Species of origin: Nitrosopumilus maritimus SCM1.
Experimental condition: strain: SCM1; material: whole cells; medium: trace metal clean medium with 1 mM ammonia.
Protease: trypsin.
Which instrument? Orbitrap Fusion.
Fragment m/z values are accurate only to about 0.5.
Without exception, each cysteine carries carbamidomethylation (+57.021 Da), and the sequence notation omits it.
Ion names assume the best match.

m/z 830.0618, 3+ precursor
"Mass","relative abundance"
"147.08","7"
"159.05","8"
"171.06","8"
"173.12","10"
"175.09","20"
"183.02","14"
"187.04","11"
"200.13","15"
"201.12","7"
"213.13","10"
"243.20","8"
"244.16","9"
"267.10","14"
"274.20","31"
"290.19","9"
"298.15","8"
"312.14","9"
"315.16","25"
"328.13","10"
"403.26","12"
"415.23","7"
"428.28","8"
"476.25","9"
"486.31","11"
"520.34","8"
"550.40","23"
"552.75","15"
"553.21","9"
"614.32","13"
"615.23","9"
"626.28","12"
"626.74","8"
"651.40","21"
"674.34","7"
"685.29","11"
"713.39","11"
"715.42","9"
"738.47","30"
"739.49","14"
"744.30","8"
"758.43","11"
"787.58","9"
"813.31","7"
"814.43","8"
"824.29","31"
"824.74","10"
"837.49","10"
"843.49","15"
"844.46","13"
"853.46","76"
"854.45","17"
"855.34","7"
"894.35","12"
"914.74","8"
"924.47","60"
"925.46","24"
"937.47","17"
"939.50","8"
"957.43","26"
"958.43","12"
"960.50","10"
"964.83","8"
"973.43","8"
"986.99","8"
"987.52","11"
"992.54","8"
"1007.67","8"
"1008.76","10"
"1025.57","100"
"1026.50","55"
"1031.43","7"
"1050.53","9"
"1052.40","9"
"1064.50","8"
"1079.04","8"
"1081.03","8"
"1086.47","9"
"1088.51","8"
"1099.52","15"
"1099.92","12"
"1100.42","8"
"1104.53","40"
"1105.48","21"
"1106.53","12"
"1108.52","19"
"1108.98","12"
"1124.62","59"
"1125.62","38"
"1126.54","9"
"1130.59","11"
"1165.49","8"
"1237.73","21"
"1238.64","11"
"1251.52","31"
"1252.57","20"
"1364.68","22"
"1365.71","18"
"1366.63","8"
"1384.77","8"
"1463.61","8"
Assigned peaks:
| m/z | ion |
|---|---|
| 175.09 | y1 |
| 200.13 | b2 |
| 290.19 | y2 |
| 298.15 | b3-NH3 |
| 315.16 | b3 |
| 403.26 | y3 |
| 415.23 | b9++ |
| 550.40 | y4 |
| 552.75 | b11++ |
| 614.32 | b6 |
| 626.28 | b12++ |
| 651.40 | y5 |
| 685.29 | b7 |
| 738.47 | y6 |
| 739.49 | y6 isotope |
| 824.29 | p-H2O+++ |
| 853.46 | y7 |
| 854.45 | y7 isotope |
| 924.47 | y8 |
| 925.46 | y8 isotope |
| 939.50 | b10-H2O |
| 957.43 | b10 |
| 958.43 | b10 isotope |
| 1007.67 | y9-H2O |
| 1025.57 | y9 |
| 1026.50 | y9 isotope |
| 1086.47 | b11-H2O |
| 1104.53 | b11 |
| 1105.48 | b11 isotope |
| 1124.62 | y10 |
| 1125.62 | y10 isotope |
| 1237.73 | y11 |
| 1238.64 | y11 isotope |
| 1251.52 | b12 |
| 1252.57 | b12 isotope |
| 1364.68 | b13 |
| 1365.71 | b13 isotope |
| 1384.77 | y12 |
Plausible peptides:
1. AQDPDSAGSQFFIVTADSTFLDR - almost certain
Modified residues: none
Elemental formula: C109H162N28O39
Theoretical neutral mass: 2487.1554 Da
Precursor error: +3.3 ppm
Cleavages seen: 18 of 22
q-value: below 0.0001
Protein: peptidylprolyl isomerase (Nmar_1740, A9A2V9)
Residues: 95-117
Taxon: Nitrosopumilus maritimus
Observed mass: 2487.164 Da